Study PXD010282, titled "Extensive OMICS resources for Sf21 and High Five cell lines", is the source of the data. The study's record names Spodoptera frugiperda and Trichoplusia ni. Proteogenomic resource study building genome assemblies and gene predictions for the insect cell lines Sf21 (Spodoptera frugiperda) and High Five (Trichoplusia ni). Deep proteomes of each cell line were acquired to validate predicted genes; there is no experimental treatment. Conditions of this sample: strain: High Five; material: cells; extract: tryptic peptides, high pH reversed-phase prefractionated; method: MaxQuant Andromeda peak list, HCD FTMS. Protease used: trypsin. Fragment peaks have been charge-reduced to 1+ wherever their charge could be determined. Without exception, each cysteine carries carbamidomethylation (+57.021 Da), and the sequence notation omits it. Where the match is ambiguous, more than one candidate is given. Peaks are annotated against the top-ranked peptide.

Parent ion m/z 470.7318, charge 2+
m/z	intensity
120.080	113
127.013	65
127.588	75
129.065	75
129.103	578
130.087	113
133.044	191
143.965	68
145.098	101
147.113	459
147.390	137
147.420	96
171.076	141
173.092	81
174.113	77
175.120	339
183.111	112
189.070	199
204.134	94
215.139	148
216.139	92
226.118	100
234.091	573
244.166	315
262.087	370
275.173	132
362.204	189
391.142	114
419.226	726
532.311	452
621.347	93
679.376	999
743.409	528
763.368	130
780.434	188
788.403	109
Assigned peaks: 147.113 y_1 | 204.134 y_2 | 275.173 y_3 | 362.204 y_4 | 419.226 y_5 | 532.311 y_6 | 679.376 y_7 | 780.434 y_8 | 262.087 b_2 | 129.103 y_1-H2O | 130.087 y_1-NH3 | 173.092 y_4-NH3++ | 391.142 b_3-H2O | 133.044 a_1 | 234.091 a_2 | 129.065 AG internal | 120.080 immonium F
Best hit: CTFLGSAGK
Conf.: confident
Theoretical neutral mass: 939.4484 Da | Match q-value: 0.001 | Protein match: Coronin (LOC113500573, A0A7E5WAJ6) | Position in protein: 265-273 | Stretches of unproven order: none